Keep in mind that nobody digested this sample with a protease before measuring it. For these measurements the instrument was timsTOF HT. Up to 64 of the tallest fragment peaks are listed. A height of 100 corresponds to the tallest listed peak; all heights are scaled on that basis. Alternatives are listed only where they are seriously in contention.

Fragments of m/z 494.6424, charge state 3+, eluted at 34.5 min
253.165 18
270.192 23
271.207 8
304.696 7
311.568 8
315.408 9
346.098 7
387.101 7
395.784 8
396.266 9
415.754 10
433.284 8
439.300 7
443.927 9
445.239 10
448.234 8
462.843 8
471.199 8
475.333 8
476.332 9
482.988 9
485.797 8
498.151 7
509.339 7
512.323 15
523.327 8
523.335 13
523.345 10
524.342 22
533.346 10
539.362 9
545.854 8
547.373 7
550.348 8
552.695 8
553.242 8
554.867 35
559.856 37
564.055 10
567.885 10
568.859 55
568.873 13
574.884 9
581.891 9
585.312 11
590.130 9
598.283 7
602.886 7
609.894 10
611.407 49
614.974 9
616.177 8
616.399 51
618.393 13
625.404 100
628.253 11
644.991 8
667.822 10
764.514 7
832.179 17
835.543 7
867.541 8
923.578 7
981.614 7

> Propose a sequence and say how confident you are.
LRPGVKLTLSALVD - firm, 99%

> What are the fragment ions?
{"b2-NH3": 253.165, "b2": 270.192, "b8++": 433.284, "b5": 523.335, "b10-H2O++": 524.342, "b10++": 533.346, "b11-H2O++": 559.856, "b11++": 568.859, "b12-H2O++": 616.399, "b12++": 625.404, "b7": 764.514}

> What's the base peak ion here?
It is b12++ at m/z 625.404: the first 12 residues (LRPGVKLTLSAL), charge 2+.

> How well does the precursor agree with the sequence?
The deviation from the calculated m/z of 494.6398 is +5.2 ppm.

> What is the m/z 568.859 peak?
The peak at m/z 568.859 is b11++: the first 11 residues (LRPGVKLTLSA), charge 2+.

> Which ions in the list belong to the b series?
b2, b5, b7, b8, b10, b11 and b12.